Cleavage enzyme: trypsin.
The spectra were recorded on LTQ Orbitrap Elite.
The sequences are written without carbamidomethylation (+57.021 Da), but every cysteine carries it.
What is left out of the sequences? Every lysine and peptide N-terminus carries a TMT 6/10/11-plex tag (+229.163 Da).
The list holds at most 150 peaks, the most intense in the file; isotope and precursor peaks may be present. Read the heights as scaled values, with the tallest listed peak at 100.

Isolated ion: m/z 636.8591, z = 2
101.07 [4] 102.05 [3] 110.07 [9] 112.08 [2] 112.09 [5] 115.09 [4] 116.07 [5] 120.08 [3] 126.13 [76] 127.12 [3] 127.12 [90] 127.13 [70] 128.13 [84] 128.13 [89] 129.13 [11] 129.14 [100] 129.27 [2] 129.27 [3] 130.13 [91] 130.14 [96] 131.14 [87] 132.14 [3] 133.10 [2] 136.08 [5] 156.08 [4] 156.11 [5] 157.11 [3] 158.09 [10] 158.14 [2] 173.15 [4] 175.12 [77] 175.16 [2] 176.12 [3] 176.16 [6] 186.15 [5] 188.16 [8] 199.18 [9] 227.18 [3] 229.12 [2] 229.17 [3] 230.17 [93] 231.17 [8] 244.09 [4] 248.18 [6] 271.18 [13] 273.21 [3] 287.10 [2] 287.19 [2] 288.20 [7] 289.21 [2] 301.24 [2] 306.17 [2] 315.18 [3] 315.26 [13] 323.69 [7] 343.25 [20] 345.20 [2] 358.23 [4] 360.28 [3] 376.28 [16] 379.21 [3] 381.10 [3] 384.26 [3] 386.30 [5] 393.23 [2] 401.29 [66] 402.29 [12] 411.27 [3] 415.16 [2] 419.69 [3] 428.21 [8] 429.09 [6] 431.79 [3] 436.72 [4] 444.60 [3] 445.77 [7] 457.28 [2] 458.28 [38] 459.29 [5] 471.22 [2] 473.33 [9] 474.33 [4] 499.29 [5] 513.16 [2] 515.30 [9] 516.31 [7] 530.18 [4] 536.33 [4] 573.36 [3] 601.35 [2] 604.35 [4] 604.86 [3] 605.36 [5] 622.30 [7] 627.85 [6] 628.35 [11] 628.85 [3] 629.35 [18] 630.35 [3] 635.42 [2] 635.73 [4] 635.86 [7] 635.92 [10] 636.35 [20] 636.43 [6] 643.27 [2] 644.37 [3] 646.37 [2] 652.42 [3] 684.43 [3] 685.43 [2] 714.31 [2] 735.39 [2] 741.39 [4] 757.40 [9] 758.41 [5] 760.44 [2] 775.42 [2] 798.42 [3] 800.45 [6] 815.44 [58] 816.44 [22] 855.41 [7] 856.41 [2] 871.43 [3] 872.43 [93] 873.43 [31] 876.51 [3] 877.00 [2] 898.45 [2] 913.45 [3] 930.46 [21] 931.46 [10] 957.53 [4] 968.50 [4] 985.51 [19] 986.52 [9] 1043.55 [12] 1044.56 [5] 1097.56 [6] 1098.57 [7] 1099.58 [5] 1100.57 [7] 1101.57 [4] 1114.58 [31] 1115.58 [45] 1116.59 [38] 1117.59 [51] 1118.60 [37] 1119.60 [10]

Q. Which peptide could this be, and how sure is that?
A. LDGNQDLIR (prob. 99%)

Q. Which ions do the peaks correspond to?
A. 101.07 = imm(Q), 112.09 = imm(R-NH3), 126.13 = reporter, 127.12 = reporter, 127.12 = reporter, 127.13 = reporter, 128.13 = reporter, 128.13 = reporter, 129.13 = reporter, 129.14 = reporter, 130.13 = reporter, 130.14 = reporter, 131.14 = reporter, 132.14 = reporter 13C, 157.11 = y1-H2O+, 158.09 = y1-NH3+, 175.12 = y1+, 176.12 = y1+ 13C, 199.18 = internal-LI-CO, 227.18 = internal-LI, 229.12 = internal-DL, 230.17 = whole tag, 231.17 = whole tag 13C, 244.09 = internal-QD, 271.18 = y2-NH3+, 287.10 = internal-DGN, 288.20 = y2+, 289.21 = y2+ 13C, 315.26 = a1+, 343.25 = b1+, 384.26 = y3-NH3+, 401.29 = y3+, 402.29 = y3+ 13C, 415.16 = internal-DGNQ, 458.28 = b2+, 459.29 = b2+ 13C, 471.22 = internal-NQDL, 499.29 = y4-NH3+, 515.30 = b3+, 516.31 = y4+, 601.35 = a4+, 627.85 = parent-H2O++, 628.35 = parent-NH3++, 628.85 = parent-NH3++ 13C, 629.35 = b4+, 630.35 = b4+ 13C, 644.37 = y5+, 741.39 = y6-NH3+, 757.40 = b5+, 758.41 = b5+ 13C, 798.42 = y7-NH3+, 815.44 = y7+, 816.44 = y7+ 13C, 855.41 = b6-NH3+, 856.41 = b6-NH3+ 13C, 872.43 = b6+, 873.43 = b6+ 13C, 930.46 = y8+, 931.46 = y8+ 13C, 957.53 = a7+, 985.51 = b7+, 986.52 = b7+ 13C

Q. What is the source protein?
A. Isocitrate dehydrogenase [NADP], mitochondrial (Idh2, P56574), residues 385 to 393; it is shared, with other genes numbering 1.

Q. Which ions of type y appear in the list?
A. y1, y2, y3, y4, y5, y7 and y8.